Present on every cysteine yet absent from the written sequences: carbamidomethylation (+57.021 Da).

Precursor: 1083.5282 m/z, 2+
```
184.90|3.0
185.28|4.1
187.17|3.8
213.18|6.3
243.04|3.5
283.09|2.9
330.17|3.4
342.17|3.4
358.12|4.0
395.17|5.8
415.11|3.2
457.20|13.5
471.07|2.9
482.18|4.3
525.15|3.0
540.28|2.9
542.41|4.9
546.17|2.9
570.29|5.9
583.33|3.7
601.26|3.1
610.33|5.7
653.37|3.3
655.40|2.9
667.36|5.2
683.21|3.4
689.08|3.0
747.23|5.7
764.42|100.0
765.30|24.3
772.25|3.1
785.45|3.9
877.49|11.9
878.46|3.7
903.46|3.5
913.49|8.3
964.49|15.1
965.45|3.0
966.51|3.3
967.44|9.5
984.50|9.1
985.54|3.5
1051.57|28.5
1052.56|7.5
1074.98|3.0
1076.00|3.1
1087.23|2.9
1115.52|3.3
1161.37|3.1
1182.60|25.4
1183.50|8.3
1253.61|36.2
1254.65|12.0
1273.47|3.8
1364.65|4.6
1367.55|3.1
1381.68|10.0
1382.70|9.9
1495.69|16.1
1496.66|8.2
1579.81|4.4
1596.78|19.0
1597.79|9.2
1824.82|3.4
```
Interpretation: VLEDITNQAMSSLPGGASGRY (0.99)
Modified residues: none | Calculated monoisotopic mass: 2165.0423 Da | Precursor error: -0.2 ppm | Matched intensity: 85% | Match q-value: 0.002 | Measured neutral mass: 2165.042 Da | Cleavage: one end was not made by the enzyme
Annotation: [(395.17, "y3"), (482.18, "y4"), (610.33, "y6"), (667.36, "y7"), (764.42, "y8"), (877.49, "y9"), (964.49, "y10"), (1051.57, "y11"), (1182.60, "y12"), (1253.61, "y13"), (1381.68, "y14"), (1495.69, "y15"), (1596.78, "y16"), (1824.82, "y18"), (213.18, "b2"), (342.17, "b3"), (457.20, "b4"), (570.29, "b5"), (785.45, "b7"), (913.49, "b8"), (984.50, "b9"), (1115.52, "b10"), (1364.65, "y14-NH3"), (1579.81, "y16-NH3"), (653.37, "b6-H2O"), (966.51, "b9-H2O"), (967.44, "b9-NH3"), (185.28, "a2"), (542.41, "a5"), (765.30, "y8 13C"), (878.46, "y9 13C"), (965.45, "y10 13C"), (985.54, "b9 13C"), (1052.56, "y11 13C"), (1183.50, "y12 13C"), (1254.65, "y13 13C"), (1382.70, "y14 13C"), (1496.66, "y15 13C"), (1597.79, "y16 13C")]

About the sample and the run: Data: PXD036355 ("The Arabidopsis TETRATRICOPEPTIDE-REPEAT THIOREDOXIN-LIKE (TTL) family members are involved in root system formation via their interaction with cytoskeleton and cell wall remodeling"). Sample from Arabidopsis thaliana. Sample conditions: material: seedlings (2-week-old); extract: anti-GFP immunoprecipitate. Proteins were cut into peptides with trypsin. The mass spectrometer used for acquisition was Orbitrap Fusion. Expect fragment mass errors of up to 0.5 m/z.